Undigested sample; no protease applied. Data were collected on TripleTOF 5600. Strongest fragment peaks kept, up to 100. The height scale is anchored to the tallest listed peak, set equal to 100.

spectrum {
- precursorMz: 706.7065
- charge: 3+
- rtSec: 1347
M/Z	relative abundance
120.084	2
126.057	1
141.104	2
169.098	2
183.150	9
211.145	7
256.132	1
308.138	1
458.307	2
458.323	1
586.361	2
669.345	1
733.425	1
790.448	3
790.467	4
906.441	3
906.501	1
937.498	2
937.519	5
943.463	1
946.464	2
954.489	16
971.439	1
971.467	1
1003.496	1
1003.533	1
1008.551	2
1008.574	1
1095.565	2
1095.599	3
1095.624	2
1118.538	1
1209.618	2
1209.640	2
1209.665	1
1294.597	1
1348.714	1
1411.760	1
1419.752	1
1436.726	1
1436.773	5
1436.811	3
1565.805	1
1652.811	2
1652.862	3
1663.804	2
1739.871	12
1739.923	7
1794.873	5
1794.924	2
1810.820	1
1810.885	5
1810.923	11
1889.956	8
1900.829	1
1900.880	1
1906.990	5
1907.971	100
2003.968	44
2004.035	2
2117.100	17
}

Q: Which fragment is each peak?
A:
internal PA: 169.098
a2: 183.150
b2: 211.145
y4: 458.307
y5: 586.361
y6: 733.425
y7: 790.448
y8: 937.519
y18(2+): 954.489
y9: 1008.574
y10: 1095.599
y11: 1209.640
y12-NH3: 1348.714
y13-NH3: 1419.752
y13: 1436.773
y14: 1565.805
y15: 1652.862
y16: 1739.871
y17: 1810.923
y18-H2O: 1889.956
y18: 1907.971

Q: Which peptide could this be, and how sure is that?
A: LPPASSEARNSAFGFQGRLL (99%)

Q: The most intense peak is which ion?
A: For m/z 1907.971, the assignment is y18: the last 18 residues (PASSEARNSAFGFQGRLL), charge 1+.

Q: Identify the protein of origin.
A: Tumor necrosis factor ligand superfamily member 9 (TNFSF9, P41273), residues 185 to 204.

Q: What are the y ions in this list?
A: y4, y5, y6, y7, y8, y9, y10, y11, y13, y14, y15, y16, y17 and y18.

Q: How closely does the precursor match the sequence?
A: The calculated m/z is 706.7079, so the error is -1.9 ppm.